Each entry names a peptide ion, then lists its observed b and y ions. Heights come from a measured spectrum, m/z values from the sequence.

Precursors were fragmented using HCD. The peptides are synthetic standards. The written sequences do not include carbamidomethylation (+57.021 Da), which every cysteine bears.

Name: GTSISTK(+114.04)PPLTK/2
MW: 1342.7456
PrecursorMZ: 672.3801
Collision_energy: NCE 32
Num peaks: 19
147.113 3 y1+
159.076 3 b2+
246.108 3 b3+
248.160 5 y2+
359.193 1 b4+
361.245 1 y3+
399.248 2 y6++
446.225 1 b5+
449.771 2 y7++
458.297 7 y4+
493.287 4 y8++
549.830 2 y9++
555.350 100 y5+
789.410 2 b7+
797.488 11 y6+
898.536 11 y7+
985.568 45 y8+
1098.652 5 y9+
1185.684 3 y10+

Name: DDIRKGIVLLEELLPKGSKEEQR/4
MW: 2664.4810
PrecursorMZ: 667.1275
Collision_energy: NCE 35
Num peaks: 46
175.119 13 y1+
231.061 8 b2+
303.178 20 y2+
343.185 2 b6++
344.145 2 b3+
345.182 2 y5++
353.524 1 y9+++
399.727 11 b7++
417.209 7 y7++
432.220 7 y3+
449.261 20 b8++
471.928 2 y12+++
481.257 8 y8++
500.246 4 b4+
505.803 26 b9++
514.942 2 y13+++
529.783 100 y9++
552.637 6 y14+++
561.263 6 y4+
562.345 11 b10++
586.325 29 y10++
590.332 4 y15+++
623.354 2 y16+++
626.867 6 b11++
628.341 6 b5+
642.867 23 y11++
685.363 6 b6+
689.358 4 y5+
691.388 12 b12++
707.388 35 y12++
747.930 5 b13++
771.910 62 y13++
776.390 5 y6+
798.447 14 b7+
804.472 2 b14++
812.483 2 y21+++
828.452 42 y14++
833.411 20 y7+
884.994 19 y15++
897.515 11 b8+
934.528 4 y16++
961.506 4 y8+
1010.599 7 b9+
1058.559 36 y9+
1123.683 2 b10+
1171.643 3 y10+

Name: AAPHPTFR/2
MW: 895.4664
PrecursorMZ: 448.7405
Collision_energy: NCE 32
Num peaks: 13
143.081 4 b2+
175.119 16 y1+
240.134 4 b3+
260.648 2 y4++
322.187 1 y2+
329.177 17 y5++
377.193 2 b4+
377.703 16 y6++
413.222 4 y7++
423.235 3 y3+
520.288 100 y4+
657.347 11 y5+
754.399 13 y6+

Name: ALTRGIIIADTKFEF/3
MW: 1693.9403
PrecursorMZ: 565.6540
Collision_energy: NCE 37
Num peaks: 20
166.086 20 y1+
185.128 8 b2+
295.129 1 y2+
306.695 2 b6++
442.197 2 y3+
442.277 6 b4+
499.299 13 b5+
570.292 9 y4+
612.383 68 b6+
671.340 11 y5+
700.917 2 b13++
725.467 100 b7+
765.438 2 b14++
786.367 7 y6+
838.551 14 b8+
857.404 10 y7+
909.588 2 b9+
970.488 2 y8+
1024.615 5 b10+
1125.663 2 b11+

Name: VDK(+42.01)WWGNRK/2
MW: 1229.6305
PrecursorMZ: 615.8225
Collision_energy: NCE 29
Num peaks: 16
147.113 8 y1+
215.103 7 b2+
303.214 4 y2+
385.208 75 b3+
417.257 6 y3+
423.722 2 y6++
474.278 64 y4+
508.775 100 y7++
566.288 61 y8++
571.287 18 b4+
660.358 91 y5+
757.367 4 b5+
846.437 73 y6+
1016.542 16 y7+
1084.532 2 b8+
1131.569 10 y8+

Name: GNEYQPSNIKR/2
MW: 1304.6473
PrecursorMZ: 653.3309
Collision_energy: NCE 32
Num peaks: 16
172.072 19 b2+
175.119 9 y1+
301.114 28 b3+
303.214 3 y2+
357.716 4 y6++
416.298 2 y3+
464.178 6 b4+
503.277 2 y8++
530.341 2 y4+
567.799 1 y9++
592.236 2 b5+
617.373 3 y5+
714.426 100 y6+
842.484 24 y7+
1005.548 15 y8+
1134.590 3 y9+

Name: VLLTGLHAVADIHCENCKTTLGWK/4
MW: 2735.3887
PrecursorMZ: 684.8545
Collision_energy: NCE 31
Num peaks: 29
147.113 46 y1+
213.160 79 b2+
326.244 6 b3+
333.192 13 y2+
390.214 21 y3+
503.298 11 y4+
511.903 7 y12+++
549.597 11 y13+++
604.345 8 y5+
698.821 18 y11++
705.393 24 y6+
714.007 42 y18+++
745.373 10 b20+++
751.702 6 y19+++
767.350 26 y12++
770.709 13 y20+++
804.391 49 y21+++
823.893 52 y13++
842.086 100 y22+++
879.781 21 y23+++
916.925 20 y15++
952.461 8 b17++
966.459 25 y16++
1001.977 35 y17++
1070.507 22 y18++
1107.562 8 y9+
1117.556 6 b20++
1155.560 10 y20++
1396.635 9 y11+

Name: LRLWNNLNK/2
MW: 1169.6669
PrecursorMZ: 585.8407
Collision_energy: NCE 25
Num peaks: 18
147.113 52 y1+
261.156 85 y2+
270.192 15 b2+
374.240 12 y3+
383.277 8 b3+
399.224 28 b6++
455.767 16 b7++
488.283 7 y4+
512.788 5 b8++
529.299 4 y8++
569.356 20 b4+
602.326 9 y5+
683.399 19 b5+
788.405 4 y6+
797.442 65 b6+
901.489 21 y7+
910.526 100 b7+
1024.569 77 b8+

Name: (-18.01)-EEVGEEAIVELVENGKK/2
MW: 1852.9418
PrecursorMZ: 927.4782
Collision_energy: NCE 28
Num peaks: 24
147.113 26 y1+
275.208 5 y2+
332.229 26 y3+
340.150 23 b3+
397.172 35 b4+
446.272 10 y4+
526.214 51 b5+
575.315 16 y5+
655.257 71 b6+
664.875 7 y12++
674.383 14 y6+
726.294 100 b7+
757.907 16 y14++
787.467 15 y7+
807.441 8 y15++
839.378 55 b8+
916.510 34 y8+
938.447 25 b9+
1015.578 66 y9+
1067.489 12 b10+
1128.662 31 y10+
1180.573 5 b11+
1199.699 28 y11+
1328.742 13 y12+

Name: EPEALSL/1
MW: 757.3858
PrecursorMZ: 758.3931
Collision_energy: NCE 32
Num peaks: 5
219.134 42 y2+
227.103 47 b2+
356.145 26 b3+
427.182 100 b4+
540.266 63 b5+